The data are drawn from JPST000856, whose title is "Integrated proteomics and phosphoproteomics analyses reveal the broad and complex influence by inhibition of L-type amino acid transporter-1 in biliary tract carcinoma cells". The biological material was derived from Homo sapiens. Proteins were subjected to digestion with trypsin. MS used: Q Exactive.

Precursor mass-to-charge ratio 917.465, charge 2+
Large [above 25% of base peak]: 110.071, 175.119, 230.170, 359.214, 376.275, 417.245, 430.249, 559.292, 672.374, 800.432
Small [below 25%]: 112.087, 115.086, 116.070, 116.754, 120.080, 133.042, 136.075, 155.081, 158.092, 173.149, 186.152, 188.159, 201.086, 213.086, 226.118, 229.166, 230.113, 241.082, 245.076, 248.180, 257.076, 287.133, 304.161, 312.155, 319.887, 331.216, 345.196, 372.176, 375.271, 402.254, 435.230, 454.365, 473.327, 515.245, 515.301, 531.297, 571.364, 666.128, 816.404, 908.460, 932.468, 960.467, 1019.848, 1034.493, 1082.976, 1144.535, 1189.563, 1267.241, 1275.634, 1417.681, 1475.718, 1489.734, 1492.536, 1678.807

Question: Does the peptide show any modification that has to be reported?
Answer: Modified: yes (a TMT 6/10/11-plex tag on the N-terminus and carbamidomethylation on C6).

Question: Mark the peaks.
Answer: {"y1": 175.119, "y2": 304.161, "y3": 417.245, "y8": 1034.493, "y10": 1275.634, "y12": 1475.718, "b1": 359.214, "b2": 430.249, "b3": 559.292, "b4": 672.374, "b5": 800.432, "b6": 960.467, "b8": 1189.563, "b10": 1417.681, "y1-NH3": 158.092, "y2-NH3": 287.133, "y4-NH3": 515.245, "y9-H2O": 1144.535, "a1": 331.216, "a2": 402.254, "a3": 531.297, "a6": 932.468, "p-H2O^2": 908.460, "int AE": 201.086, "int TQ": 230.113, "immonium R-NH3": 112.087, "immonium C(cam)": 133.042, "cleaved tag": 230.170}

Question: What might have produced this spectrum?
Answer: [TMT6plex]-EAELQC[Carbamidomethyl]TQLDLER [near certain]

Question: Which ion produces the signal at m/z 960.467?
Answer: You are looking at b6 at m/z 960.467, which corresponds to the first 6 residues (EAELQC), charge 1+.